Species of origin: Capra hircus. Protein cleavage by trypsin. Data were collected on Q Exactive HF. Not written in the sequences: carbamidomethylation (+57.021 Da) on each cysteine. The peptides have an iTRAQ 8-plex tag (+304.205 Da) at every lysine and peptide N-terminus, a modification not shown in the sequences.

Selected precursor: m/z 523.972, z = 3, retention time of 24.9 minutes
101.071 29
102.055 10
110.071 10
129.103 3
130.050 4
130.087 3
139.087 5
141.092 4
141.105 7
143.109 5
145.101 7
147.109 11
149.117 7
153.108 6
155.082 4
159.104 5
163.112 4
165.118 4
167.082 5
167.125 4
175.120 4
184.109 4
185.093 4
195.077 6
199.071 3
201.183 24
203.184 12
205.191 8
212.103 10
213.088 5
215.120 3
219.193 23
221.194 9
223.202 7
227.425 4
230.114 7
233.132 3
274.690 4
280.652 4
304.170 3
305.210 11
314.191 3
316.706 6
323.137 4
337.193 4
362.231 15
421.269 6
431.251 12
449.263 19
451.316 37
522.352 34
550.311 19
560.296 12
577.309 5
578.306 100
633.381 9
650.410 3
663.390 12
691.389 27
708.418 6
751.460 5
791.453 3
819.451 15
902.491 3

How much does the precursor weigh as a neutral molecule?
With 1.00728 as the proton mass, (m/z − 1.00728) × 3 = 1568.894 Da.

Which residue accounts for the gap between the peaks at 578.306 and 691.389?
The residue mass of leucine or isoleucine (L/I) is 113.084, which matches the gap of 113.083.

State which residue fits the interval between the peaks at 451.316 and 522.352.
The gap amounts to 71.036; the matching residue is alanine (A) at residue mass 71.037.

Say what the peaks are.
[(451.316, "y1"), (522.352, "y2"), (650.410, "y3"), (751.460, "y4"), (362.231, "b1"), (449.263, "b2"), (578.306, "b3"), (691.389, "b4"), (819.451, "b5"), (633.381, "y3-NH3"), (431.251, "b2-H2O"), (560.296, "b3-H2O"), (902.491, "b6-H2O"), (421.269, "a2"), (550.311, "a3"), (663.390, "a4"), (791.453, "a5"), (212.103, "QT-H2O internal"), (230.114, "QT internal"), (101.071, "imm. Q"), (102.055, "imm. E"), (305.210, "intact tag")]

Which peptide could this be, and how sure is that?
GSELQTQAK [99%]

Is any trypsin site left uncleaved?
Zero.